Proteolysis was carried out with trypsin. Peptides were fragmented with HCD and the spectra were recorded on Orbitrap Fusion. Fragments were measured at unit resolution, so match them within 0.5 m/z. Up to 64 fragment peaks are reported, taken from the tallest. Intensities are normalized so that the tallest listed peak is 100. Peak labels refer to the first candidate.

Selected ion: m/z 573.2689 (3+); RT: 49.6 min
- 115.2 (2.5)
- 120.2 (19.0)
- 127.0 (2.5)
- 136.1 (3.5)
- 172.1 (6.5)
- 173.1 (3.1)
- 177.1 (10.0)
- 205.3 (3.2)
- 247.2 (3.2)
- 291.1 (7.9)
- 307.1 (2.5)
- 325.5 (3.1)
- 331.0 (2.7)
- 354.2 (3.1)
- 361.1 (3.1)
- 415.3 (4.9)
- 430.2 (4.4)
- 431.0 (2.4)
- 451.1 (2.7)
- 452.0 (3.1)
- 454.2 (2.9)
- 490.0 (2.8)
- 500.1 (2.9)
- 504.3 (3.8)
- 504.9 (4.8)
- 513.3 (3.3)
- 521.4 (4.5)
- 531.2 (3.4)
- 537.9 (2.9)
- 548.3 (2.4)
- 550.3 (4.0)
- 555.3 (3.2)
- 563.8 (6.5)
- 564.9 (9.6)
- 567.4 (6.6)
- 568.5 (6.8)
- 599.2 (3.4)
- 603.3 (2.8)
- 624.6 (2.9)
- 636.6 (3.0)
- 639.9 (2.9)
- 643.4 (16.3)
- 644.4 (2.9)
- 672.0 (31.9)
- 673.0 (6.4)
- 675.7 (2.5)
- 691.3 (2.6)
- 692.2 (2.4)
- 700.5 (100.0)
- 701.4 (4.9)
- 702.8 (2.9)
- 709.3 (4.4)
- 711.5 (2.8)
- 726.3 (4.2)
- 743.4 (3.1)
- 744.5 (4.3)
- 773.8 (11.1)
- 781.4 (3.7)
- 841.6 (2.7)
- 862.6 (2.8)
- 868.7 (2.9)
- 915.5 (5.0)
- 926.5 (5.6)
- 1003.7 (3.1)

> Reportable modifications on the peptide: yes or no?
No reportable modification.

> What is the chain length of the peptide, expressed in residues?
Peptide length = 20 residues.

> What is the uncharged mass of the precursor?
1716.785 Da, where the mass equals 3 times (m/z − 1.00728).

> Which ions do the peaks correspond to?
y6 (550.3), y14^2 (643.4), y15^2 +G (672.0), y16^2 +G (700.5), y17^2 +F (773.8), b3 +GGG (172.1), immonium F (120.2)

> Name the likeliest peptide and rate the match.
GGGFGGGGFRGGGFGGGGFR
Confidence: 99%

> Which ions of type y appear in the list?
y6, y14, y15, y16 and y17.

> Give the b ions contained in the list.
b3.

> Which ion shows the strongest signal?
m/z 700.5 is labelled y16^2, which refers to the last 16 residues (GGGGFRGGGFGGGGFR), charge 2+.